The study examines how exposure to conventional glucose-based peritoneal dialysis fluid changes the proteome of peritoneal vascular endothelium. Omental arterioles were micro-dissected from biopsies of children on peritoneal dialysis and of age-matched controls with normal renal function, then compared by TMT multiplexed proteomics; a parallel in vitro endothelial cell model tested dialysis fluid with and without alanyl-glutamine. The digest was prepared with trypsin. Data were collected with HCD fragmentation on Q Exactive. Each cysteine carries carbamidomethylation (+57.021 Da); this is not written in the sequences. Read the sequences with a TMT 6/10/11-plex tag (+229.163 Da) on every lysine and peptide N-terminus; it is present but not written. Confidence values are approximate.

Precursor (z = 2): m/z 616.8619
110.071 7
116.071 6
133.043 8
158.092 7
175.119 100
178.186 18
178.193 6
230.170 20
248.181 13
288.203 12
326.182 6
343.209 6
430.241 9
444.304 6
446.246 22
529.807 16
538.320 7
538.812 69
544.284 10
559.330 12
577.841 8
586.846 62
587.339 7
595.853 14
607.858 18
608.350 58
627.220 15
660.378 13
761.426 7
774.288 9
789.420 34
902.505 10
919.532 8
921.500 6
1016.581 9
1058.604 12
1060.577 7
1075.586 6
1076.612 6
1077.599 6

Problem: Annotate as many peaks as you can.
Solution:
175.119 y1+
608.350 precursor-NH3++
789.420 b5+
446.246 b2+
230.170 cleaved tag
607.858 precursor-H2O++
529.807 b7++
660.378 b4+
1058.604 b7+
559.330 b3+
902.505 b6+
158.092 y1-NH3+
761.426 a5+
444.304 y3+

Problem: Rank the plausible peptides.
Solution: SEITELRR (0.98)

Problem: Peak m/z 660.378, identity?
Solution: The ion at m/z 660.378 is b4+, corresponding to the first 4 residues (SEIT), charge 1+.